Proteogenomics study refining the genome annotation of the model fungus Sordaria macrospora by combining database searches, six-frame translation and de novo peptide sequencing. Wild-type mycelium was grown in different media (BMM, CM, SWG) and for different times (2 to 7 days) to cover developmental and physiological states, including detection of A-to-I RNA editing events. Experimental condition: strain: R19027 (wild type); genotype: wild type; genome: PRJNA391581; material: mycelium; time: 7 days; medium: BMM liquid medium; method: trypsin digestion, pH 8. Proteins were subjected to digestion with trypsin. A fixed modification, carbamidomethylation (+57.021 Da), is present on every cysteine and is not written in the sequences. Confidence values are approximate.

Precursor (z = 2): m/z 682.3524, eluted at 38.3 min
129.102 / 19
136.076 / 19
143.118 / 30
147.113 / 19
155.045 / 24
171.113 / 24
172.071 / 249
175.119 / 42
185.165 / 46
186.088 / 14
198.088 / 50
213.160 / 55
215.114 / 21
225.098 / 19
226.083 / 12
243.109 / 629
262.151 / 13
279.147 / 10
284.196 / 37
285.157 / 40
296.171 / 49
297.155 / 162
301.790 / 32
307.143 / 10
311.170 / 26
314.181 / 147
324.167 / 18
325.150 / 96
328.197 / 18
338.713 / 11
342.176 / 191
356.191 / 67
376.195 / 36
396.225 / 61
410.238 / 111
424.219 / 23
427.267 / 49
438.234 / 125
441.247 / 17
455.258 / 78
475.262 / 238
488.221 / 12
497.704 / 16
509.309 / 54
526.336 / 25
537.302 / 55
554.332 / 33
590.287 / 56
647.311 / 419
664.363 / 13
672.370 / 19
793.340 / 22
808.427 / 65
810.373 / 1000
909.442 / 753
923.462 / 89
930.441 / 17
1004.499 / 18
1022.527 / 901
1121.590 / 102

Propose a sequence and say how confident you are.
GNAVLVYGDVNSR (98%)

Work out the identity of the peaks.
175.119 (y1) | 262.151 (y2) | 376.195 (y3) | 475.262 (y4) | 590.287 (y5) | 647.311 (y6) | 810.373 (y7) | 909.442 (y8) | 1022.527 (y9) | 1121.590 (y10) | 172.071 (b2) | 243.109 (b3) | 342.176 (b4) | 455.258 (b5) | 554.332 (b6) | 793.340 (y7-NH3) | 155.045 (b2-NH3) | 225.098 (b3-H2O) | 226.083 (b3-NH3) | 324.167 (b4-H2O) | 325.150 (b4-NH3) | 438.234 (b5-NH3) | 537.302 (b6-NH3) | 215.114 (a3) | 314.181 (a4) | 427.267 (a5) | 526.336 (a6) | 143.118 (internal AV-CO) | 171.113 (internal AV) | 185.165 (internal VL-CO) | 186.088 (internal NA) | 213.160 (internal VL) | 284.196 (internal AVL) | 285.157 (internal NAV) | 136.076 (Y immonium)

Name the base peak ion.
The annotation at m/z 810.373 is y7, which stands for the last 7 residues (YGDVNSR), charge 1+.

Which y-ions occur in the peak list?
y1, y2, y3, y4, y5, y6, y7, y8, y9 and y10.